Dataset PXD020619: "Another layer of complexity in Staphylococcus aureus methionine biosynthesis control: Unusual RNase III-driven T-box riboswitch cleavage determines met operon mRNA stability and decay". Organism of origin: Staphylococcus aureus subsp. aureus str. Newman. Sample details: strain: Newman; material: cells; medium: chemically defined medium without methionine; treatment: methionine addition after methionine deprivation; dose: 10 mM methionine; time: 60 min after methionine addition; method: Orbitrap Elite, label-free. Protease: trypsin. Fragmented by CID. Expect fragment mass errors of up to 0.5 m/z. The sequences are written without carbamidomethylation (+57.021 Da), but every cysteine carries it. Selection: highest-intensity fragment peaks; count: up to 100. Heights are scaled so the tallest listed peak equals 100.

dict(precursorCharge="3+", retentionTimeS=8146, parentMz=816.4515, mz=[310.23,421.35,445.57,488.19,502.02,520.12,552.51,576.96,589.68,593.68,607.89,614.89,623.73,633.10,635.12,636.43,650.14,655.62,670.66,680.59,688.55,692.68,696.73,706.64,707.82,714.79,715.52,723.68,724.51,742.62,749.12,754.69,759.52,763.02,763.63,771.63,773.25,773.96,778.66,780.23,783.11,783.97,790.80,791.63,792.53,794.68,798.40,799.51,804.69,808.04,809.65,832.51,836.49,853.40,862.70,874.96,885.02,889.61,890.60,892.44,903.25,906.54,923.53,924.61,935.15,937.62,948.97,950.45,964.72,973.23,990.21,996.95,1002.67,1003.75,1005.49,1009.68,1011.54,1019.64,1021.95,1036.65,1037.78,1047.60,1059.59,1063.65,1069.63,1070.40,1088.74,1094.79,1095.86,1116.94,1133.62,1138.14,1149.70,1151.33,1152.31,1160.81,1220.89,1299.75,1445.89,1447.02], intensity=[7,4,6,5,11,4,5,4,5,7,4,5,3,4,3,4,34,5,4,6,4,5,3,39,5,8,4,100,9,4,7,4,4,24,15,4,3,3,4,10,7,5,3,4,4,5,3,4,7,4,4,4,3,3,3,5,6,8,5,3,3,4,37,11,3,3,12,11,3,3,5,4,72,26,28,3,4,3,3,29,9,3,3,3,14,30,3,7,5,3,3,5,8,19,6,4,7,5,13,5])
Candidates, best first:
  IDRFPIFIPQALINEQIEYK	almost certain, 99%
Modified residues: none
Chemical formula: C116H179N27O31
Monoisotopic mass: 2446.3260 Da
Mass error: +2.7 ppm
Intensity explained: 60%
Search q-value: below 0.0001
From protein: Uncharacterized RNA methyltransferase SAV1897 (SAV1897, Q99SY9)
Protein positions: 27-46
Neutral mass: 2446.333 Da
Order not fixed by the main ion series: I1-I6, P9-A11, N14-E15
Ion assignments:
* 723.68 = y12++
* 1002.67 = b8
* 706.64 = b12++
* 923.53 = y7
* 650.14 = b11++
* 1036.65 = y8
* 1005.49 = b17++
* 1003.75 = b8 M+1
* 763.02 = b13++
* 1151.33 = b19++
* 1069.63 = b18++
* 1445.89 = y12
* 948.97 = b16++
* 502.02 = b8++
* 924.61 = y7 M+1
* 780.23 = y13++
* 1037.78 = y8 M+1
* 1149.70 = y9
* 889.61 = b7
* 310.23 = y2
* 680.59 = y5
* 890.60 = b7 M+1
* 552.51 = y4
* 1447.02 = y12 M+1
* 906.54 = y7-NH3
* 742.62 = b6
* 1019.64 = y8-NH3